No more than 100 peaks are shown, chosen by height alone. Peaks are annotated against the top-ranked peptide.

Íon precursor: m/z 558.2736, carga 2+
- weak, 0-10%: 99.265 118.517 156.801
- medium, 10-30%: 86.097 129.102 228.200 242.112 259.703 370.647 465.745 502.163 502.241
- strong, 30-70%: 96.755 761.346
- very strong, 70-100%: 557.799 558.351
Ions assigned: 761.35 is y6 | 242.11 is b3 | 129.10 is y1-H2O | 502.16 is int(PC[+57.0215]DE) | 86.10 is imm L/I
Peptide: GPSIPC[+57.0215]DEIK [0.60]
Neutral mass: 1114.533 Da

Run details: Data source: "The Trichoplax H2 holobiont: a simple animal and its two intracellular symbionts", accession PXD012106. The sample was taken from Trichoplax sp. H2. Metaproteomics of whole Trichoplax H2 animals hosting two intracellular bacterial symbionts. Pooled samples of 10 or 30 individuals were analysed to characterise symbiont physiology. No experimental contrast between conditions is designed. The sample: material: whole animals. Peptides were produced with trypsin as the protease. Precursors were fragmented using HCD; instrument: Q Exactive.